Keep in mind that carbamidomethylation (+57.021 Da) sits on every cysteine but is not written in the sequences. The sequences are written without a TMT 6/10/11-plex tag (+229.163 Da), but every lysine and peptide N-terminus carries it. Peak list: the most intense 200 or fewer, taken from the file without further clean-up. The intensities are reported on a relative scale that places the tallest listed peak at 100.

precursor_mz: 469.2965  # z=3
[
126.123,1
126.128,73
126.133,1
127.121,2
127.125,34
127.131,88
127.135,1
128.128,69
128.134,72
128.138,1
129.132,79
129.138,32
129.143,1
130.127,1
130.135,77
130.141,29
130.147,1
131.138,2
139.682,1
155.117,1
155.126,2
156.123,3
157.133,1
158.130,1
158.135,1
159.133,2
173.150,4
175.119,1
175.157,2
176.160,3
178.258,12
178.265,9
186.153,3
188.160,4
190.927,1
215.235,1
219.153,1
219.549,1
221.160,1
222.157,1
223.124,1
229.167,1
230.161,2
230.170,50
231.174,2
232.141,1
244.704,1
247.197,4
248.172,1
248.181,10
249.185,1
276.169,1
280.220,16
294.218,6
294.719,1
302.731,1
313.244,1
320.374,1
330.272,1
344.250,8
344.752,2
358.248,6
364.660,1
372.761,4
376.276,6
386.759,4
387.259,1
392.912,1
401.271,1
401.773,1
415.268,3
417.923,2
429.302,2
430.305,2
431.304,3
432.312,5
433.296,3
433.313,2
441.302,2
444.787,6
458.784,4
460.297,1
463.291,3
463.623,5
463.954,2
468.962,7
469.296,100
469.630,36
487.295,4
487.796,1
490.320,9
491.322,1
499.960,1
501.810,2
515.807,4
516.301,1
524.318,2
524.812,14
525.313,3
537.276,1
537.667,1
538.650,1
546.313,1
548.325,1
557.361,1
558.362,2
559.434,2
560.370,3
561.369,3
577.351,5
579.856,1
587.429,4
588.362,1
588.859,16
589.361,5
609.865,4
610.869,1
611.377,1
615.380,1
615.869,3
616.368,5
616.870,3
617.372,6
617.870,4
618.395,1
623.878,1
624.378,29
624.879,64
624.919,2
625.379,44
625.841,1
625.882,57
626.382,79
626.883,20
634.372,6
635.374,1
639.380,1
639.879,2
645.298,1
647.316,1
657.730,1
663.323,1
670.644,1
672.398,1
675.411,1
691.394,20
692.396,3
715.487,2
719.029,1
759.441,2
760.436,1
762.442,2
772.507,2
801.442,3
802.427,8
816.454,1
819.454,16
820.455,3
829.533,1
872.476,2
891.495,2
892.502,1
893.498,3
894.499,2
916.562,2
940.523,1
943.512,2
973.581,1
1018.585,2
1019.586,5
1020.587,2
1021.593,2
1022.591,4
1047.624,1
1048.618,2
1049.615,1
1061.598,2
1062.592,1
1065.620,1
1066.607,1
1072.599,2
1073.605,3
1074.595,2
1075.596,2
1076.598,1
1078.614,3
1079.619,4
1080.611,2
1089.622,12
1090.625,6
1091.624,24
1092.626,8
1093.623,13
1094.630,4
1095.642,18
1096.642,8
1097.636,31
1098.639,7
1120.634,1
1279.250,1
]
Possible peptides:
- KQGGSGGK (firm, 99%)
Formula: C52[13C]12H111N14[15N]3O17 | Monoisotopic mass: 1404.8657 Da | Intensity explained: 55% | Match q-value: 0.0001 | Order not shown by the fragments: none
Interpreted peaks:
376.276: y1
433.296: y2
490.320: y3
577.351: y4
634.372: y5
691.394: y6
819.454: y7
587.429: b1
294.218: b1^2
715.487: b2
358.248: b2^2
772.507: b3
386.759: b3^2
829.533: b4
415.268: b4^2
916.562: b5
458.784: b5^2
973.581: b6
487.295: b6^2
515.807: b7^2
616.368: y5-18
801.442: y7-18
802.427: y7-17
559.434: a1
463.291: precursor-18^3
463.623: precursor-17^3
469.296: precursor^3
230.170: cleaved tag
126.123: reporter ion
126.128: reporter ion
126.133: reporter ion
127.121: reporter ion
127.125: reporter ion
127.131: reporter ion
127.135: reporter ion
128.128: reporter ion
128.134: reporter ion
128.138: reporter ion
129.132: reporter ion
129.138: reporter ion
129.143: reporter ion
130.127: reporter ion
130.135: reporter ion
130.141: reporter ion
130.147: reporter ion
131.138: reporter ion
231.174: cleaved tag isotope
294.719: b1^2 isotope
387.259: b3^2 isotope
463.954: precursor-17^3 isotope
469.630: precursor^3 isotope
487.796: b6^2 isotope
491.322: y3 isotope
635.374: y5 isotope
692.396: y6 isotope
820.455: y7 isotope

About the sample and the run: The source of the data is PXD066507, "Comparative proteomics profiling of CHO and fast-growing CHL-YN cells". The sample was obtained from Cricetulus griseus. Sample conditions: tmt channels: CHO-K1-IgG cells, CHL-YN-IgG cells, lung tissue (triplicates); fraction: 24. Cleaved with trypsin. Measured on Orbitrap Fusion Lumos (HCD).